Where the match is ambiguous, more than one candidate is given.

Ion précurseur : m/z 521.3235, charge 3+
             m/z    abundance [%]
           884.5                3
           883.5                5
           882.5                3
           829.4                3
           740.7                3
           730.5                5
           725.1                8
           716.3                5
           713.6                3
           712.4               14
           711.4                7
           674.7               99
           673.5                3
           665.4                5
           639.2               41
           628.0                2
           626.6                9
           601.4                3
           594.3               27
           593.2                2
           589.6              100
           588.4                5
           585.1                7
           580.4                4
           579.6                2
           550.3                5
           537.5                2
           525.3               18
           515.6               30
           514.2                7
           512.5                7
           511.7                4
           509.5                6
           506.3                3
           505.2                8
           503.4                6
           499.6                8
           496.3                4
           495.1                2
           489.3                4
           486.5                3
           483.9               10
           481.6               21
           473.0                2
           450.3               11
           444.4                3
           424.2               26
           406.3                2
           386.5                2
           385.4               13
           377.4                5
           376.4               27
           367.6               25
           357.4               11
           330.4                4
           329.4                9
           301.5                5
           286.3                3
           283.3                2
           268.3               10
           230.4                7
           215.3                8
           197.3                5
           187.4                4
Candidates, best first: {"LTAVESDLK[TMT6plex]K[TMT6plex]": "99%"}
Chemical formula: C64[13C]8H126N14[15N]2O21; Matched intensity: 72%; Cleavages seen: 9 of 9; Source protein: Collectin-12 (Colec12, Q8K4Q8); Protein's organism: Mus musculus; Measured neutral mass: 1560.949 Da; Residues the ladder does not order: none
Assigned peaks:
376.4 → y1
424.2 → y3 2+
481.6 → y4 2+
525.3 → y5 2+
589.6 → y6 2+
639.2 → y7 2+
674.7 → y8 2+
450.3 → y8 3+
725.1 → y9 2+
483.9 → y9 3+
215.3 → b2
286.3 → b3
385.4 → b4
601.4 → b6
829.4 → b8
594.3 → b9 2+
268.3 → b3-H2O
187.4 → a2
357.4 → a4
367.6 → y2 2+ or b4-H2O
515.6 → p-H2O 3+
377.4 → y1 isotope
386.5 → b4 isotope

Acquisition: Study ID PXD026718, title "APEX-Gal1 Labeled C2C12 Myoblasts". Source organism: Mus musculus. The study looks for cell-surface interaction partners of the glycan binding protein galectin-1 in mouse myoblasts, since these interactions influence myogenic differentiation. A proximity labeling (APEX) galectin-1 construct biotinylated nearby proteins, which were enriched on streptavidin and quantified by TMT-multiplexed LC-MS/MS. Recorded for this sample: strain: C2C12; material: myoblast cells; treatment: APEX-galectin-1 proximity labeling; extract: streptavidin enrichment of biotinylated proteins. The peptides come from proteins digested with trypsin. Fragmentation was carried out by CID, with Orbitrap Fusion as the instrument. MS2 resolution: low (0.5 m/z tolerance).